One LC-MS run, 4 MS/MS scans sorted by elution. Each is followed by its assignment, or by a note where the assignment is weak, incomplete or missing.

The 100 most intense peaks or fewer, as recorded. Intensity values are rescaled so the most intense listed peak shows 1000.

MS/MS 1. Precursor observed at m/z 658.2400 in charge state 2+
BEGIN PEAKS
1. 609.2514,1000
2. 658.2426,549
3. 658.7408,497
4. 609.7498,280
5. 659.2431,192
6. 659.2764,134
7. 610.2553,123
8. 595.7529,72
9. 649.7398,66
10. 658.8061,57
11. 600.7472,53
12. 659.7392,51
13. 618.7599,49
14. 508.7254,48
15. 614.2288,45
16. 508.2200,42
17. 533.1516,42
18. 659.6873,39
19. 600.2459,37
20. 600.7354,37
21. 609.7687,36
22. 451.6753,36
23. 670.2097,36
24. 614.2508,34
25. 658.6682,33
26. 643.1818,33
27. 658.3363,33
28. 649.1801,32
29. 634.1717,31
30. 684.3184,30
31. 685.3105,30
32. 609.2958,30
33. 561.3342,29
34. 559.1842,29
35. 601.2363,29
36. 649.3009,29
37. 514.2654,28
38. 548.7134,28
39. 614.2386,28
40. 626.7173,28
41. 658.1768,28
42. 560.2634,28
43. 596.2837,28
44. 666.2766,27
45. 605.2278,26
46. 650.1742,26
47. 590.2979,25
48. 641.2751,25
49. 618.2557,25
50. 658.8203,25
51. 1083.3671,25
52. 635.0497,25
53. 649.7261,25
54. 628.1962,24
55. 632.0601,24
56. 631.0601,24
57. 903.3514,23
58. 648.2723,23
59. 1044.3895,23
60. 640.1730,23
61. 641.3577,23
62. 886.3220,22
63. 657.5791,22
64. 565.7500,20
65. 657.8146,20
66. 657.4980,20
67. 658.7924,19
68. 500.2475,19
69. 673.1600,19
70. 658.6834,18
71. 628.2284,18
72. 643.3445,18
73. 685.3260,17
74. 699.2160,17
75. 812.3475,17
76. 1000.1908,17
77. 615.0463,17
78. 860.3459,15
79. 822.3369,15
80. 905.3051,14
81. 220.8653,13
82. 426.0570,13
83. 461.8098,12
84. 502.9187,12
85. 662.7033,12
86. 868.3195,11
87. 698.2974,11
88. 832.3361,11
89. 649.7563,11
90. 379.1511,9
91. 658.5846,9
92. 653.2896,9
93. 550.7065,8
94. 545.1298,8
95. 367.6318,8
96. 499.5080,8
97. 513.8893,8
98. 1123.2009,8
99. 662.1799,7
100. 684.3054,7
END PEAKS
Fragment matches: 379.1511 [y6++], 451.6753 [y7-H3PO4++], 508.2200 [y8-H3PO4++], 508.7254 [y8-H3PO4++ iso1], 559.1842 [b4+], 590.2979 [y5+], 609.2514 [precursor-H3PO4++], 609.7498 [precursor-H3PO4++ iso1], 610.2553 [precursor-H3PO4++ iso2], 628.1962 [b5-H3PO4+], 649.7261 [precursor-NH3++], 658.2426 [precursor++]
Possible sequences: {"SDLY[Phospho]S[Phospho]SGRDR": "70%", "SDLY[Phospho]SS[Phospho]GRDR": "10%"}
Positional isomers that this scan does not fully resolve.

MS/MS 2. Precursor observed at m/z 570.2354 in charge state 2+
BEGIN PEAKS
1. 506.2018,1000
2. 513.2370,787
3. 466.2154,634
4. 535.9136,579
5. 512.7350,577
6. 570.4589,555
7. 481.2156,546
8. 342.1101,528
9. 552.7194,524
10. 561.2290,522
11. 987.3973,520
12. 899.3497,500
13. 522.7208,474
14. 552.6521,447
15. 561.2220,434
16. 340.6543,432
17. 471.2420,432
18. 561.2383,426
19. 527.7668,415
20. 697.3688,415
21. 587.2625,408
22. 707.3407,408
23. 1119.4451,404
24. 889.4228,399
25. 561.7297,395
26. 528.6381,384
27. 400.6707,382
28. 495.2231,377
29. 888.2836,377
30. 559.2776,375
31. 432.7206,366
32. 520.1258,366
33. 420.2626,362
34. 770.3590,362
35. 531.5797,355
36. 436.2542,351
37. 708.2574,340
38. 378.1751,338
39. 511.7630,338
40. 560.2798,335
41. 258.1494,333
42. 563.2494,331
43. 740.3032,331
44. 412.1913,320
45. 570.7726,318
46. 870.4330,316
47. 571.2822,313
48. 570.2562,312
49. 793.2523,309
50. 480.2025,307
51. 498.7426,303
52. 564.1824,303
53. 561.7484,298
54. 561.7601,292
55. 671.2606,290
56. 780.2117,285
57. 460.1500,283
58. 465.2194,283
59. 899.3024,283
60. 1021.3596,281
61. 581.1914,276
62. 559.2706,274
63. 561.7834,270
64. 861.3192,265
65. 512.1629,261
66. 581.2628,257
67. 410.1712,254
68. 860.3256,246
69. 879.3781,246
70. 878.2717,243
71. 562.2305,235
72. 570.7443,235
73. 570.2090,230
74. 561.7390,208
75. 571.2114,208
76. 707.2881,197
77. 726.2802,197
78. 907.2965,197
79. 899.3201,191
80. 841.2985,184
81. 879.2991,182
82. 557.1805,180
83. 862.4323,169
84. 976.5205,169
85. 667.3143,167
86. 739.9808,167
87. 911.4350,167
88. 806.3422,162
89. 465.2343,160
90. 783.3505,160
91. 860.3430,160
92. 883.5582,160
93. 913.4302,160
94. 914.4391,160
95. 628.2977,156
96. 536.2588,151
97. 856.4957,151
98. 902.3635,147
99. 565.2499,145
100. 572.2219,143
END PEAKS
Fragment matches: 400.6707 [y8-H3PO4++], 506.2018 [y9++], 559.2706 [y5+], 561.2290 [precursor-H2O++], 561.7297 [precursor-H2O++ iso1], 581.1914 [b5+], 628.2977 [y6-H3PO4+], 708.2574 [y6-H2O+], 726.2802 [y6+], 841.2985 [y7+], 860.3256 [b8-H2O+], 861.3192 [b8-NH3+], 913.4302 [y9-H3PO4+], 914.4391 [y9-H3PO4+ iso1]
Possible sequences: {"QLGDS[Phospho]PAEDK": "90%"}
Modified residues: phosphorylation on S5; Calculated monoisotopic mass: 1138.4543 Da; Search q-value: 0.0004

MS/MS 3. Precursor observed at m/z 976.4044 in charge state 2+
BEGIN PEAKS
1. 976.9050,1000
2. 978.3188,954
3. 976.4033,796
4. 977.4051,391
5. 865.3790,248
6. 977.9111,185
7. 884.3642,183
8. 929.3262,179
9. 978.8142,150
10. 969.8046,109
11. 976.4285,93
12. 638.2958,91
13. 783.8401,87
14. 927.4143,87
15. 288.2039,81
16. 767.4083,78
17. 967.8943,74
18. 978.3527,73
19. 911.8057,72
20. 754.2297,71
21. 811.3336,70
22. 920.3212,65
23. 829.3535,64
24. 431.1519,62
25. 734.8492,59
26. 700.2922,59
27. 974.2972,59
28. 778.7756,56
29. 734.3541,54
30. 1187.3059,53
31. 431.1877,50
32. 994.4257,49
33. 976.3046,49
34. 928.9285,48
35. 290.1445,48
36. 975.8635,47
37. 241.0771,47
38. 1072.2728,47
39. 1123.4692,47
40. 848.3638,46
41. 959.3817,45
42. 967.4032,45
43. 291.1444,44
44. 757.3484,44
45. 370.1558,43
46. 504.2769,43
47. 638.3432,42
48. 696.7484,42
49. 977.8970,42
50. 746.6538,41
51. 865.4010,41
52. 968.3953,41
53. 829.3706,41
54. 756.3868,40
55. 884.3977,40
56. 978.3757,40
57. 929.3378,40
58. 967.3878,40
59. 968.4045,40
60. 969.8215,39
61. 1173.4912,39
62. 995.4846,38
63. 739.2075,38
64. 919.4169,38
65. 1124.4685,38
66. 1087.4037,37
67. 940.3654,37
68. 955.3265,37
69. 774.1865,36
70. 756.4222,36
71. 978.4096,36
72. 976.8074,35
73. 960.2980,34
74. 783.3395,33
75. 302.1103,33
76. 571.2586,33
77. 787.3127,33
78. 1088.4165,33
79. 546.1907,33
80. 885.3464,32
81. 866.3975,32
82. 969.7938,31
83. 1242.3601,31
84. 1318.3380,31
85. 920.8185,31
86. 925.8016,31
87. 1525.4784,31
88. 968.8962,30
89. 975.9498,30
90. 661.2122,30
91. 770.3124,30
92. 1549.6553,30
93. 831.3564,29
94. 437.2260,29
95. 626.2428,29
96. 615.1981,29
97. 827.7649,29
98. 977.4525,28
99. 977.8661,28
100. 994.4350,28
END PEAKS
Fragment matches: 288.2039 [y2+], 504.2769 [y4+], 767.4083 [y7-H3PO4+], 811.3336 [b7-H2O+], 848.3638 [y7-NH3+], 865.3790 [y7+], 927.4143 [precursor-H3PO4++], 940.3654 [b8-H2O+], 967.4032 [precursor-H2O++], 967.8943 [precursor-NH3++], 968.3953 [precursor-NH3++ iso1], 968.4045 [precursor-NH3++ iso1], 968.8962 [precursor-NH3++ iso2], 976.4033 [precursor++], 976.9050 [precursor++ iso1], 977.4051 [precursor++ iso2], 994.4257 [y8+], 1123.4692 [y9+], 1124.4685 [y9+ iso1]
Possible sequences: {"EEEPTGWEEPS[Phospho]PESIR": "80%", "EEEPTGWEEPSPES[Phospho]IR": "10%"}
Positional isomers that this scan does not fully resolve.

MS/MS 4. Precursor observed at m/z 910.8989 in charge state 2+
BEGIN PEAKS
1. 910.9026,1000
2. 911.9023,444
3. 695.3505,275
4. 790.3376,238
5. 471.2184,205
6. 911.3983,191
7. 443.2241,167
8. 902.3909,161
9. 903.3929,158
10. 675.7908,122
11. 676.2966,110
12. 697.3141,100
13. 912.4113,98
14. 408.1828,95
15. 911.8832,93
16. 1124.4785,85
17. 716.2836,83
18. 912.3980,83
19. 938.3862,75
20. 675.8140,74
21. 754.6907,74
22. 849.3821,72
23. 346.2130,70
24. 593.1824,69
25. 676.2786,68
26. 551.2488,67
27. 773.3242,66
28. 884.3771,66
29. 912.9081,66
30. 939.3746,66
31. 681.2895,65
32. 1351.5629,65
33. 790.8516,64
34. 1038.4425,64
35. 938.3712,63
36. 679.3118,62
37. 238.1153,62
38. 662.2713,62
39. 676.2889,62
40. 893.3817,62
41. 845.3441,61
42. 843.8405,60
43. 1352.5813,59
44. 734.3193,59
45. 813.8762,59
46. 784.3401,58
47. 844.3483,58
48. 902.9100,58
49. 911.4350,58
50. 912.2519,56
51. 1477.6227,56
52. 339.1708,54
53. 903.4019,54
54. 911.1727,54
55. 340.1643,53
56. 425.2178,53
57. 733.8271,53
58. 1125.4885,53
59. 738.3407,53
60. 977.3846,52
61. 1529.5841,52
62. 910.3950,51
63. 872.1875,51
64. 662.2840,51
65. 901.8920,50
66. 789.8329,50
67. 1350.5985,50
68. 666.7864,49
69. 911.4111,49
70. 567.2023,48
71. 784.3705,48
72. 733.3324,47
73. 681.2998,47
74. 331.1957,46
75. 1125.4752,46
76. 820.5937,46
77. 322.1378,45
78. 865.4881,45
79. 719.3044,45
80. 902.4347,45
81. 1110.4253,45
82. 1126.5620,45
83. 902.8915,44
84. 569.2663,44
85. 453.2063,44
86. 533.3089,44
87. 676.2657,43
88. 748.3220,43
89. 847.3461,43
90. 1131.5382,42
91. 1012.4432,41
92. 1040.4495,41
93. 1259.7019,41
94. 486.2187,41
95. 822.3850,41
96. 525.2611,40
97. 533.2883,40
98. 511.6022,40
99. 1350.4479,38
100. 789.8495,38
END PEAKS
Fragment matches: 443.2241 [a4+], 453.2063 [b4-H2O+], 471.2184 [b4+], 551.2488 [b5-NH3+], 593.1824 [internal-Y[Phospho]YW], 666.7864 [y10-H2O++], 675.7908 [y10++], 695.3505 [y5+], 697.3141 [b6+], 784.3401 [b7+], 789.8329 [y12++], 901.8920 [precursor-H2O++], 902.3909 [precursor-NH3++], 902.8915 [precursor-NH3++ iso1], 910.9026 [precursor++], 911.3983 [precursor++ iso1], 911.4111 [precursor++ iso1], 938.3862 [y6+], 1124.4785 [y8+], 1125.4752 [y8+ iso1], 1125.4885 [y8+ iso1], 1529.5841 [b12-NH3+]
Possible sequences: {"EINNPESVY[Phospho]YWAQK": "99%"}
Modified residues: phosphorylation on Y9; Calculated monoisotopic mass: 1819.7818 Da; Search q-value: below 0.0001

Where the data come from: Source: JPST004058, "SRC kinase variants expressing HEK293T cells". This one is from Homo sapiens. Sample details: strain: HEK293T; material: cell lysate; extract: TiO2 phosphopeptide enrichment. Proteins were proteolysed with trypsin.